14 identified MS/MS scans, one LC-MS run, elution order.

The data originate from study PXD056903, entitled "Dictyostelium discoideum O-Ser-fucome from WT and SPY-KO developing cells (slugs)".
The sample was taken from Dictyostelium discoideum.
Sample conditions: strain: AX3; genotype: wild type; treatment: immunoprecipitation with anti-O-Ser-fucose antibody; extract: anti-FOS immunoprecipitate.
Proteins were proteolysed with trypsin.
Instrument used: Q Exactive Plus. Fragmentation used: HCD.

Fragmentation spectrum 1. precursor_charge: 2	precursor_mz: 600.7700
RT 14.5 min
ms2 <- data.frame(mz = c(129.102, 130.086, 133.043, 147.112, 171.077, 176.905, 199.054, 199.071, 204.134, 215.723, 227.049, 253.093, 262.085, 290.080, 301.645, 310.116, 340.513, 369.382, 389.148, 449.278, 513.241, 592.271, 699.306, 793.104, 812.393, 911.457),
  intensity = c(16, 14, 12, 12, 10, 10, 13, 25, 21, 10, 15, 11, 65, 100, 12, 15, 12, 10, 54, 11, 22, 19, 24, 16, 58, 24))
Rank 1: C(+57.02)EVLADHGDGK, 0.99
Modifications: carbamidomethylation on C1; Bonds covered: 6 of 10; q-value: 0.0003
Interpreted peaks: b2 at 290.080, a2 at 262.085, y8 at 812.393, b3 at 389.148, y7 at 699.306, y9 at 911.457, y5 at 513.241, y2 at 204.134, y1-H2O at 129.102, internal DHG at 310.116, y1-NH3 at 130.086, a1 at 133.043, y1 at 147.112, internal DH at 253.093

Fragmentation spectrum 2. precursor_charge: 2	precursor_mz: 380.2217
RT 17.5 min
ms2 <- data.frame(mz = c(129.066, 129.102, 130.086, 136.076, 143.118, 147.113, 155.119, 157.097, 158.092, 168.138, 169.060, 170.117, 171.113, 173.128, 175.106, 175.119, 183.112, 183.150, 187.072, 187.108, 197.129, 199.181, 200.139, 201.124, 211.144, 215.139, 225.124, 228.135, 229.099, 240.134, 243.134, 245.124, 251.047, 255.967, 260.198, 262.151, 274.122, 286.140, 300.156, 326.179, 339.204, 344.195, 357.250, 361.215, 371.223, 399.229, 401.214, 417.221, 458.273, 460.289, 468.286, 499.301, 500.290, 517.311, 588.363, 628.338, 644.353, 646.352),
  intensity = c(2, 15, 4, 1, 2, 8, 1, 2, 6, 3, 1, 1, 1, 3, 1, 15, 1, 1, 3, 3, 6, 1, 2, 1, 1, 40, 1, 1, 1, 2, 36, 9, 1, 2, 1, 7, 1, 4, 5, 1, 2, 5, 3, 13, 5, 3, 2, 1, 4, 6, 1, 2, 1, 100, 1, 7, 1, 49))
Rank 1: IEGVVSR, 0.99
Modifications: none; Bonds covered: 6 of 6; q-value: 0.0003
Interpreted peaks: y5 at 517.311, y6 at 646.352, a2 at 215.139, b2 at 243.134, y1 at 175.119, internal GV-CO at 129.102, y2-NH3 at 245.124, y2 at 262.151, y6-H2O at 628.338, y1-NH3 at 158.092, y4 at 460.289, b3 at 300.156, y3-NH3 at 344.195, internal EGV at 286.140, internal VS at 187.108, internal EG at 187.072, b4 at 399.229, y5-H2O at 499.301, internal GV at 157.097, internal EG-H2O at 169.060, b2-H2O at 225.124

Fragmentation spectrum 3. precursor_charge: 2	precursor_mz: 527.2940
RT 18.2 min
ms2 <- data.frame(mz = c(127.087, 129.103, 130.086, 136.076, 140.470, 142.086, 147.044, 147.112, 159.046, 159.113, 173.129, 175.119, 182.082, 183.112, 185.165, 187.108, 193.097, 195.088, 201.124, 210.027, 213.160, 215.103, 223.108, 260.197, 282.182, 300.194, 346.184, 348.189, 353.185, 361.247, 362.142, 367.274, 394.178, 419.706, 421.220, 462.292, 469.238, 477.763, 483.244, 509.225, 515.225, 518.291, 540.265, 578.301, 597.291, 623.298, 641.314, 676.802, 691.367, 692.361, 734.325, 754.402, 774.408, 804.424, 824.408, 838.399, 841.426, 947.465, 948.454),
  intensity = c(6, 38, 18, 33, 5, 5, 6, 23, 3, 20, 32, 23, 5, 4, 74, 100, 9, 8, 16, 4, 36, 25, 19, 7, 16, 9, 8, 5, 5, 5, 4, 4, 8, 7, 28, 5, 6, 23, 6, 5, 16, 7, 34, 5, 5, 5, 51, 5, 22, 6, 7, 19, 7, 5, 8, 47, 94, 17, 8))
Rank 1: VLSLTGHGNR, 0.99
Modifications: none; Bonds covered: 8 of 9; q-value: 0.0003
Interpreted peaks: y8 at 841.426, a2 at 185.165, y6 at 641.314, b2 at 213.160, y5 at 540.265, internal LS-CO at 173.129, y8++ at 421.220, y9++ at 477.763, y1 at 175.119, y7 at 754.402, internal LS at 201.124, b3-H2O at 282.182, b3 at 300.194, y8-NH3 at 824.408, internal GH at 195.088, y3 at 346.184, prec-H2O++ at 518.291, y4 at 483.244, y6-H2O at 623.298, internal LS-H2O at 183.112

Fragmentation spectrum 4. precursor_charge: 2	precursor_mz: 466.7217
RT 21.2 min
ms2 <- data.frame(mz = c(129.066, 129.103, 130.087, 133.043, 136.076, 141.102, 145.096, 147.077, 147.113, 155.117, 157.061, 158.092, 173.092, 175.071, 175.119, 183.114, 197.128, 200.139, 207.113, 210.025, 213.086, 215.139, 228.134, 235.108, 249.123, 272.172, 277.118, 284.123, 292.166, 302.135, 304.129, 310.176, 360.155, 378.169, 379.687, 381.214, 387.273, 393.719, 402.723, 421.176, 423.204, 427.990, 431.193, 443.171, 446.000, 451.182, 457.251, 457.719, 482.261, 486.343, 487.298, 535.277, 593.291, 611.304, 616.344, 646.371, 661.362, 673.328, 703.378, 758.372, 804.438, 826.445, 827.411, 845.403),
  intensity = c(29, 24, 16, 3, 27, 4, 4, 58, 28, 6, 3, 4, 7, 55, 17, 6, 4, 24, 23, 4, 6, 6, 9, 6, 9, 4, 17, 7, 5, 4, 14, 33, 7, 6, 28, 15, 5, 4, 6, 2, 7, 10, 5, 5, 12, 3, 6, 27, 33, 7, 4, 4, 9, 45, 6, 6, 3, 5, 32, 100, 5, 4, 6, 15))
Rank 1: SSFETAYK, 0.99
Modifications: none; Bonds covered: 7 of 7; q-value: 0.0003
Interpreted peaks: y6 at 758.372, a2 at 147.077, b2 at 175.071, y5 at 611.304, y4 at 482.261, y2 at 310.176, y6++ at 379.687, y1 at 147.113, imm. Y at 136.076, prec-H2O++ at 457.719, y1-H2O at 129.103, internal SF-CO at 207.113, internal FE at 277.118, y1-NH3 at 130.087, y7 at 845.403, y3 at 381.214, b3-H2O at 304.129, internal FE-CO at 249.123, y5-H2O at 593.291, internal ETA-H2O at 284.123, internal TA at 173.092, internal FET-H2O at 360.155, y7++ at 423.204, internal FET at 378.169, internal SF at 235.108, y2-H2O at 292.166, internal ETA at 302.135, internal TA-CO at 145.096, b2-H2O at 157.061, b4 at 451.182

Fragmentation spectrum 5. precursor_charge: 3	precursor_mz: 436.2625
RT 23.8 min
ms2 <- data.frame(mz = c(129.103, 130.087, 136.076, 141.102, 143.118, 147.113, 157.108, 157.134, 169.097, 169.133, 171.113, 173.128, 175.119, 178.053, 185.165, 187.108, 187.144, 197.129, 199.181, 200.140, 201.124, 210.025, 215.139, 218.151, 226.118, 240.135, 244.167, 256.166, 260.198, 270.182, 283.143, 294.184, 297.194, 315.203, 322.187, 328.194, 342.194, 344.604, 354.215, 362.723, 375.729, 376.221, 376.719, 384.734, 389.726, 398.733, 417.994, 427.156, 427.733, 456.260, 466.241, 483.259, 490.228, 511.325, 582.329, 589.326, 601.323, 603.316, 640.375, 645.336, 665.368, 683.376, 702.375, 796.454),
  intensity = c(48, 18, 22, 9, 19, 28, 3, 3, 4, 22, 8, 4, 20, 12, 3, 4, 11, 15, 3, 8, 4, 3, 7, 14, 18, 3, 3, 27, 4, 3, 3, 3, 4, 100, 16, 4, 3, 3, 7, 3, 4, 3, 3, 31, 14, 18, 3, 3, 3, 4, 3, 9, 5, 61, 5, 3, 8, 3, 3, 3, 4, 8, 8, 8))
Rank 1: PQKEVTIPVPAK, 0.99
Modifications: none; Bonds covered: 9 of 11; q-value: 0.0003
Interpreted peaks: y3 at 315.203, y5 at 511.325, y1-H2O at 129.103, y1 at 147.113, y5++ at 256.166, internal PV-CO at 169.133, y1-NH3 at 130.087, b2 at 226.118, b7++ at 398.733, internal PV at 197.129, y2 at 218.151, b7-H2O++ at 389.726, internal TI-CO at 187.144, b4 at 483.259, b7 at 796.454, b6 at 683.376, y2-H2O at 200.140, b3 at 354.215, internal TI at 215.139, b5 at 582.329, y2-NH3 at 201.124, b3-NH3++ at 169.097, y3-H2O at 297.194, b6-H2O at 665.368, internal PVP at 294.184, b6++ at 342.194

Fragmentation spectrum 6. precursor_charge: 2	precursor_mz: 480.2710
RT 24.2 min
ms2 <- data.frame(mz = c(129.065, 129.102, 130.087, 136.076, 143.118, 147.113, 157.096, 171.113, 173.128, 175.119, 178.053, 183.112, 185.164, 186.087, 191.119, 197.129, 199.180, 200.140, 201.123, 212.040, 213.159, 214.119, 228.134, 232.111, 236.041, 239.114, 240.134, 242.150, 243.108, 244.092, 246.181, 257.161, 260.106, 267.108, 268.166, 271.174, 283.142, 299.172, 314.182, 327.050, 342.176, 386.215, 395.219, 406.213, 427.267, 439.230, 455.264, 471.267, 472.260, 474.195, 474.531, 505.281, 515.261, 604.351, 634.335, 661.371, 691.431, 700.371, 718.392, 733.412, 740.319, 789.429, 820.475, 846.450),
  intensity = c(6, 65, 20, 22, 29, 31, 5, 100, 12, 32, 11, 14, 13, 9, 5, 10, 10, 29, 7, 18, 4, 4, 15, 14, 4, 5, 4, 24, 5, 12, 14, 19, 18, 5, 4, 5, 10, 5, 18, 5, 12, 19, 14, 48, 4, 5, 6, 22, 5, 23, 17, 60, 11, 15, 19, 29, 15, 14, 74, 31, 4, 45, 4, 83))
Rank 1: LGAGGVVC(+57.02)VK, 0.99
Modifications: carbamidomethylation on C8; Bonds covered: 9 of 9; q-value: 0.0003
Interpreted peaks: b2 at 171.113, y9 at 846.450, y7 at 718.392, y1-H2O at 129.102, y4 at 505.281, y3 at 406.213, y8 at 789.429, y1 at 147.113, y6 at 661.371, a2 at 143.118, b3 at 242.150, prec-H2O++ at 471.267, y1-NH3 at 130.087, internal VC(+57.02) at 260.106, y5 at 604.351, y8++ at 395.219, internal VC(+57.02)-CO at 232.111, y2 at 246.181, internal GAG at 186.087, internal GA at 129.065, b6 at 455.264, internal GV at 157.096, internal GAGG at 243.108, b4 at 299.172, a6 at 427.267, internal GGV at 214.119

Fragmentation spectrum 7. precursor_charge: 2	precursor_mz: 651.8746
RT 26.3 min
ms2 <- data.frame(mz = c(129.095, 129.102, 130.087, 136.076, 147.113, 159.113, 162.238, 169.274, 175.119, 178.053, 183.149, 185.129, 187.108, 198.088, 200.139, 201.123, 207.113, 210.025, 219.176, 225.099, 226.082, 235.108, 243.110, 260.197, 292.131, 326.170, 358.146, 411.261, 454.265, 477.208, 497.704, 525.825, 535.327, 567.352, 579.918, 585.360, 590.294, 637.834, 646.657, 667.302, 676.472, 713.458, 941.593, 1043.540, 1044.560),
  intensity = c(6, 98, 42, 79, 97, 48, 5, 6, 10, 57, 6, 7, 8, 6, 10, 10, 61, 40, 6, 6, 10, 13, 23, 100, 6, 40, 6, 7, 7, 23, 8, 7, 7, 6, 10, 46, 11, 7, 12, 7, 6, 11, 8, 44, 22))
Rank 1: AYQNIKPIDIK, 0.99
Modifications: none; Bonds covered: 6 of 10; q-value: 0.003
Interpreted peaks: y2 at 260.197, y1-H2O at 129.102, y1 at 147.113, imm. Y at 136.076, a2 at 207.113, y5 at 585.360, y1-NH3 at 130.087, internal PID at 326.170, internal QN at 243.110, b4 at 477.208, b2 at 235.108, y6 at 713.458, b5 at 590.294, internal KPID at 454.265, y9-H2O++ at 525.825, internal YQ at 292.131, y5-H2O at 567.352

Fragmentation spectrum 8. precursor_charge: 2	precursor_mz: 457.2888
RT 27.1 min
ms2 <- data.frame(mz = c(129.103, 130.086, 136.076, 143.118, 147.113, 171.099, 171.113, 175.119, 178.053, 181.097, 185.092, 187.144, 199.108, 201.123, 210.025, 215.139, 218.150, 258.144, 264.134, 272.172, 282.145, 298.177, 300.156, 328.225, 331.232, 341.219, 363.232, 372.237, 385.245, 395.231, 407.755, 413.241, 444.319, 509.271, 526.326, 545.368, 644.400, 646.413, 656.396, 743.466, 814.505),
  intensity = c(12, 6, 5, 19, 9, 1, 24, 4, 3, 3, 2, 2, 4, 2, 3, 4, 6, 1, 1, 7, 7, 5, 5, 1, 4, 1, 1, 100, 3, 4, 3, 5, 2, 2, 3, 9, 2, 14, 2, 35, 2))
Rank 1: VAPTTLLAK, 0.99
Modifications: none; Bonds covered: 8 of 8; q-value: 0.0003
Interpreted peaks: y7++ at 372.237, y7 at 743.466, b2 at 171.113, a2 at 143.118, y6 at 646.413, y1-H2O at 129.103, y1 at 147.113, y5 at 545.368, internal PTT-H2O at 282.145, y1-NH3 at 130.086, y2 at 218.150, internal PTT at 300.156, internal PTTL at 413.241, internal PT at 199.108, internal TL at 215.139, y3 at 331.232, y8++ at 407.755, internal PT-H2O at 181.097, internal PTTLL at 526.326, internal TL-CO at 187.144, y8 at 814.505, y2-NH3 at 201.123, y4 at 444.319, y7-H2O++ at 363.232, internal TLL at 328.225

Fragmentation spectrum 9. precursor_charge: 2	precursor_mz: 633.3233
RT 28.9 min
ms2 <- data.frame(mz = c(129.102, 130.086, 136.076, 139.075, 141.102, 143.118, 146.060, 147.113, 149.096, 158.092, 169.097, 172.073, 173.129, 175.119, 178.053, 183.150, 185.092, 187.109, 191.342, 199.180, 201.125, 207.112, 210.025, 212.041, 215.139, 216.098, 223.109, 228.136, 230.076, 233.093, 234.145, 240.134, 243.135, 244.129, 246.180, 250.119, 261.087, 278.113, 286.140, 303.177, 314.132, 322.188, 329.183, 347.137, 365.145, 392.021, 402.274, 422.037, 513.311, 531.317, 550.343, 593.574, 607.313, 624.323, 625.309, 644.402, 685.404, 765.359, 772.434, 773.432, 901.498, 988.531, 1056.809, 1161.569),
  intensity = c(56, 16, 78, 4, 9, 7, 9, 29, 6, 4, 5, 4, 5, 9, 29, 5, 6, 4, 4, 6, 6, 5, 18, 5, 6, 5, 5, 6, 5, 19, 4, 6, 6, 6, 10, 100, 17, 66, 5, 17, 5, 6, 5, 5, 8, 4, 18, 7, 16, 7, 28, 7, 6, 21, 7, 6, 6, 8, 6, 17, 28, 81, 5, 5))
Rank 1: NYSGAEIEGVVK, 0.99
Modifications: none; Bonds covered: 8 of 11; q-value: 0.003
Interpreted peaks: a2 at 250.119, y10 at 988.531, imm. Y at 136.076, b2 at 278.113, y1-H2O at 129.102, y1 at 147.113, y9 at 901.498, prec-H2O++ at 624.323, y4 at 402.274, y7 at 773.432, b2-NH3 at 261.087, y1-NH3 at 130.086, y2 at 246.180, b3 at 365.145, y5 at 531.317, internal EI-CO at 215.139, y6 at 644.402, internal EI at 243.135, internal SGA at 216.098, b3-H2O at 347.137, internal EGV at 286.140

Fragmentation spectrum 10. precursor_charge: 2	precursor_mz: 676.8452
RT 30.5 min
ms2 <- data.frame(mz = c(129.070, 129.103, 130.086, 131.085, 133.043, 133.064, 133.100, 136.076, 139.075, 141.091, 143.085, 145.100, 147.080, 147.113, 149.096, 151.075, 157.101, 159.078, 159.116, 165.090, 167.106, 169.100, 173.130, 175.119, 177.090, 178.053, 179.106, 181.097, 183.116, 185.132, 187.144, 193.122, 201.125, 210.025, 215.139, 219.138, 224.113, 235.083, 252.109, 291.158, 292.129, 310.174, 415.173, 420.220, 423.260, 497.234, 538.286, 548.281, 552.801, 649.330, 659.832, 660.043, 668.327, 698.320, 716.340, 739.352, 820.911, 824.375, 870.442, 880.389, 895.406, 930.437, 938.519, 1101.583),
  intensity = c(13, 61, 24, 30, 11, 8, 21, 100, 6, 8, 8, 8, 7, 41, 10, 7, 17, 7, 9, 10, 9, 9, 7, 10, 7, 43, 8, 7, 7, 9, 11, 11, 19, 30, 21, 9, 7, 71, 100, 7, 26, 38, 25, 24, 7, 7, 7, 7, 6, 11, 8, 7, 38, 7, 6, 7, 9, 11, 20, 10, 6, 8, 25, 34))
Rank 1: NHYSTLVDIYK, 0.99
Modifications: none; Bonds covered: 7 of 10; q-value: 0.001
Interpreted peaks: b2 at 252.109, imm. Y at 136.076, b2-NH3 at 235.083, y1-H2O at 129.103, y1 at 147.113, prec-NH3++ at 668.327, y2 at 310.174, y9 at 1101.583, y8 at 938.519, b3 at 415.173, y1-NH3 at 130.086, internal TL at 215.139, internal TL-CO at 187.144, b8 at 930.437, b6-H2O at 698.320, y4 at 538.286, a2 at 224.113, y3 at 423.260, b6 at 716.340

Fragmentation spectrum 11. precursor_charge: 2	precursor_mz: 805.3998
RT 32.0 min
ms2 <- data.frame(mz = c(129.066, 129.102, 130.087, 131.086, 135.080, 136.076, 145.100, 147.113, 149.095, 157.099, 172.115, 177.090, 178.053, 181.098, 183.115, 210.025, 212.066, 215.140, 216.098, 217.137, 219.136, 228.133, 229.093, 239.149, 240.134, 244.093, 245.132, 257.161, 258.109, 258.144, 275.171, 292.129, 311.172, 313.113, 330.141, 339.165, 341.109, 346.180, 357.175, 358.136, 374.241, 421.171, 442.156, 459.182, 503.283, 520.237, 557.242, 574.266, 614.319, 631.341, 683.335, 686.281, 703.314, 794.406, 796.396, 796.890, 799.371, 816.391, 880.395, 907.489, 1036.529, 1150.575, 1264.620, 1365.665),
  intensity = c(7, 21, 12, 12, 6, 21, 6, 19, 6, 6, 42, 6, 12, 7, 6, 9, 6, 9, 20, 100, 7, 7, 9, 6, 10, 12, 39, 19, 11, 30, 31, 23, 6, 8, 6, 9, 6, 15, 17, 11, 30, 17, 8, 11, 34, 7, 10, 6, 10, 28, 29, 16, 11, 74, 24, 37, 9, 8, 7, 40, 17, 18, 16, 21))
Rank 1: MLTNNEIYQEVQK, 0.99
Modifications: none; Bonds covered: 11 of 12; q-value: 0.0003
Interpreted peaks: a2 at 217.137, y6 at 794.406, y7 at 907.489, b2 at 245.132, prec-NH3++ at 796.890, y4 at 503.283, y2 at 275.171, y2-NH3 at 258.144, y3 at 374.241, y11++ at 683.335, y5 at 631.341, prec-H2O++ at 796.396, internal YQ at 292.129, imm. Y at 136.076, y1-H2O at 129.102, y11 at 1365.665, internal TN at 216.098, y2-H2O at 257.161, y1 at 147.113, y9 at 1150.575, y8 at 1036.529, internal NEI at 357.175, internal YQE at 421.171, y10 at 1264.620, b6-NH3 at 686.281, b3 at 346.180, y1-NH3 at 130.087, internal NE at 244.093, internal NNE at 358.136, internal QE at 258.109, b6 at 703.314, internal TNNE at 459.182, y5-NH3 at 614.319, b5-NH3 at 557.242, b7-NH3 at 799.371, internal NEI-H2O at 339.165, internal LT at 215.140, internal NN at 229.093, b7 at 816.391, internal VQ at 228.133, internal NEIY at 520.237, b5 at 574.266, internal TNN at 330.141

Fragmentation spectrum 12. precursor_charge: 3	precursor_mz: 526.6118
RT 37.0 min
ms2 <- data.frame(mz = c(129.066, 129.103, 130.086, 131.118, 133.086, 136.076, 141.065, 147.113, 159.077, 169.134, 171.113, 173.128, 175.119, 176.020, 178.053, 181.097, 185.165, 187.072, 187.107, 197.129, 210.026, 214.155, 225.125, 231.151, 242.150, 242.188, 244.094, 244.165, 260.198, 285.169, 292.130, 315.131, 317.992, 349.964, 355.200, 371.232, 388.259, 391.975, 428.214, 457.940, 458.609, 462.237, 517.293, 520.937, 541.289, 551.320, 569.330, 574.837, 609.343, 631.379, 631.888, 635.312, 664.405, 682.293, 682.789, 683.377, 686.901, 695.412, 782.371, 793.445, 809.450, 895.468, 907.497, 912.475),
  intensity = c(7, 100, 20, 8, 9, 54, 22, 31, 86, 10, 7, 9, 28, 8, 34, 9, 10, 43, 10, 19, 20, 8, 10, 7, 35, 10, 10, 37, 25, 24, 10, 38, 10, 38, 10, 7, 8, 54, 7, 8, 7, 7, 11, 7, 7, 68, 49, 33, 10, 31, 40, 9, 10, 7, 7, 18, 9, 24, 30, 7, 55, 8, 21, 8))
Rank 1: KTEFEFLNPVEPK, 0.99
Modifications: none; Bonds covered: 7 of 12; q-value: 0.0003
Interpreted peaks: y1-H2O at 129.103, y5-H2O at 551.320, y5 at 569.330, y2 at 244.165, y1 at 147.113, b6 at 782.371, y5++ at 285.169, y1-NH3 at 130.086, y6 at 683.377, y3++ at 187.107, y3-H2O at 355.200, b5 at 635.312, b7 at 895.468, prec-NH3+++ at 520.937

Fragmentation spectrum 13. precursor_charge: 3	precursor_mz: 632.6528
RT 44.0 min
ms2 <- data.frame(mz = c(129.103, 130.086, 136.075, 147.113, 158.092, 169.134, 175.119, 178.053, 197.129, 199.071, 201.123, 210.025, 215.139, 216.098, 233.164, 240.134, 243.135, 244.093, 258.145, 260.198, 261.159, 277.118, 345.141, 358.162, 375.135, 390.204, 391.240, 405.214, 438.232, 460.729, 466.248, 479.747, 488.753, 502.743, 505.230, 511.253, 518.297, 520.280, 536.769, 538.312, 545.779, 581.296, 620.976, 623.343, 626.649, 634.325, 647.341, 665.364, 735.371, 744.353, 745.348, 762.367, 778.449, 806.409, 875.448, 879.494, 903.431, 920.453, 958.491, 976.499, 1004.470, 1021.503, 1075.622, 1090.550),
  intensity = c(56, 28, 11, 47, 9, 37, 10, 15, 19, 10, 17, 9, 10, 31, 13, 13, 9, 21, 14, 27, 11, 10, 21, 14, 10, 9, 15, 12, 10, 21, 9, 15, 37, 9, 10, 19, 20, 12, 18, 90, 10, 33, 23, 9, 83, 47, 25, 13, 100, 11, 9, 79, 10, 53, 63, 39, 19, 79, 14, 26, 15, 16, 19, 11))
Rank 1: KEFLEDLTNATNEMIK, 0.99
Modifications: none; Bonds covered: 14 of 15; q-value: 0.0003
Interpreted peaks: y6 at 735.371, prec-H2O+++ at 626.649, y8 at 920.453, b6 at 762.367, b7 at 875.448, y1-H2O at 129.103, y7 at 806.409, y1 at 147.113, y5 at 634.325, b8++ at 488.753, b10++ at 581.296, internal TN at 216.098, y1-NH3 at 130.086, y2 at 260.198, b8 at 976.499, b5 at 647.341, internal NE at 244.093, internal TNE at 345.141, y8++ at 460.729, b4 at 518.297, internal LT-H2O at 197.129, y9++ at 511.253, y8-NH3 at 903.431, b9-H2O++ at 536.769, y9 at 1021.503, y9-NH3 at 1004.470, y3 at 391.240, b8-H2O++ at 479.747, b2 at 258.145, internal LED at 358.162, b8-H2O at 958.491, b2-H2O at 240.134, internal FL-CO at 233.164, b3 at 405.214, y4 at 520.280, b9 at 1090.550, internal FL at 261.159, b6-H2O at 744.353, internal NEM at 375.135, internal FLED at 505.230, internal LT at 215.139, b9++ at 545.779, internal EF at 277.118, b7++ at 438.232, b6-NH3 at 745.348, y9-NH3++ at 502.743, internal LE at 243.135, internal EFL at 390.204

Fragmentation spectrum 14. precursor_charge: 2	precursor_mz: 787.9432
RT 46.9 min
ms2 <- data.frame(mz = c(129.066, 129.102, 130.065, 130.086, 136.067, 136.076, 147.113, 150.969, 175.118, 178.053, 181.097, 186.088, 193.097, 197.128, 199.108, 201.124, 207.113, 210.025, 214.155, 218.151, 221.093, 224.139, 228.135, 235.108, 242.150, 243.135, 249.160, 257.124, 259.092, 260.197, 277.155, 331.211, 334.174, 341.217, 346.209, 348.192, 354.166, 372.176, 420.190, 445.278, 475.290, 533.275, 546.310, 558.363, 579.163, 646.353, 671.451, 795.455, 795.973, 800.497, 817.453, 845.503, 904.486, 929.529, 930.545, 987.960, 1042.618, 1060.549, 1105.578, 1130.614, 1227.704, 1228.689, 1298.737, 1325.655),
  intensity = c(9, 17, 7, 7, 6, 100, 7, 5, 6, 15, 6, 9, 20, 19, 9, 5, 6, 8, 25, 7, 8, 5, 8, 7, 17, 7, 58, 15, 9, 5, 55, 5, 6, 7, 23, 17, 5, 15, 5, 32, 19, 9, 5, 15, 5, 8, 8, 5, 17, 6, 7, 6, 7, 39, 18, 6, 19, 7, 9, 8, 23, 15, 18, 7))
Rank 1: IYAGQIEELIVQAK, 0.99
Modifications: none; Bonds covered: 11 of 13; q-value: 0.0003
Interpreted peaks: imm. Y at 136.076, a2 at 249.160, b2 at 277.155, y8 at 929.529, y4 at 445.278, internal QI-CO at 214.155, y3 at 346.209, y11 at 1227.704, y9 at 1042.618, y12 at 1298.737, internal QI at 242.150, b3 at 348.192, y1-H2O at 129.102, internal AGQ at 257.124, internal IEE at 372.176, y5 at 558.363, b5 at 533.275, internal EE at 259.092, internal AG at 129.066, internal GQ at 186.088, b10 at 1130.614, internal VQ at 228.135, b6 at 646.353, y6 at 671.451, internal YA at 235.108, y2 at 218.151, internal IE at 243.135, y1 at 147.113, y1-NH3 at 130.086, internal IVQ at 341.217, internal YA-CO at 207.113, y7 at 800.497, internal YAGQ at 420.190, y2-NH3 at 201.124, internal IEE-H2O at 354.166